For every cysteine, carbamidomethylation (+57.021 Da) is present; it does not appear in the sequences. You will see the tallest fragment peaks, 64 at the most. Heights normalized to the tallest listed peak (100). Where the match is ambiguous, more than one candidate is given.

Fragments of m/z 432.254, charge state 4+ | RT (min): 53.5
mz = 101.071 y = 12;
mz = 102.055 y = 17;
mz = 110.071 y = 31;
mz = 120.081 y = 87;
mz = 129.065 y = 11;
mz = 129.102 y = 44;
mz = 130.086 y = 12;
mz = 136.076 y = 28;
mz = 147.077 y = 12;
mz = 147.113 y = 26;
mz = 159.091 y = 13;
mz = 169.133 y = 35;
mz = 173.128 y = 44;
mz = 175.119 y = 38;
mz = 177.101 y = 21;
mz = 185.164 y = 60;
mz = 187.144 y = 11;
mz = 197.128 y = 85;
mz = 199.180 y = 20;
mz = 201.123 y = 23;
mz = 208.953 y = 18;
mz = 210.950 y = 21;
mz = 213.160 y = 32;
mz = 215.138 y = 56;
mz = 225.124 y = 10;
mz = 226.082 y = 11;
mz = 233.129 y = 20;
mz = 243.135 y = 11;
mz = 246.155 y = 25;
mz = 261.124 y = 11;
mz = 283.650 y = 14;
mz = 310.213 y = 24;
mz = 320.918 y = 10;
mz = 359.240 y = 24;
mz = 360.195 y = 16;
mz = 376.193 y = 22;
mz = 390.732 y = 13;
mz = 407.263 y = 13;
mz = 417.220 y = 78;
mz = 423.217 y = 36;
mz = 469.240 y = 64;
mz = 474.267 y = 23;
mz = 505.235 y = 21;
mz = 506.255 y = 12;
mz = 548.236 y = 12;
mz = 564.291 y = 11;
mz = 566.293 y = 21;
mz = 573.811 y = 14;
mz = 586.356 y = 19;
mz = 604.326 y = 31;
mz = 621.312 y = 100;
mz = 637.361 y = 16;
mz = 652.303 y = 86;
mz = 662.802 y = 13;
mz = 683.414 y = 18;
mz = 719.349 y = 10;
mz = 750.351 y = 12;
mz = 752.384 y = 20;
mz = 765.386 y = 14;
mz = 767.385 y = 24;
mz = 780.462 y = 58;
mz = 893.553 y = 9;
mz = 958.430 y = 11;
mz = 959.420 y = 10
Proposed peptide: KQPDPAPVIPPPVDKK
Confidence: good
Chemical formula: C80H132N20O22
Bonds covered: 7 of 15
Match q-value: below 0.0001
Measured neutral mass: 1724.987 Da
Order not shown by the fragments: K1-D4, A6-V8, P12-K15
Ion assignments: 147.113 y_1 +K, 586.356 y_5, 683.414 y_6 +P, 780.462 y_7 +P, 390.732 y_7++, 893.553 y_8 +I, 469.240 b_4, 566.293 b_5 +P, 283.650 b_5++, 129.102 y_1-H2O, 130.086 y_1-NH3, 120.081 b_2-H2O++, 101.071 imm. Q

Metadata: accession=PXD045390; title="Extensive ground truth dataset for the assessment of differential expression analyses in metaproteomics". Protein cleavage by trypsin. Mass spectrometer Orbitrap Exploris 480, fragmentation HCD.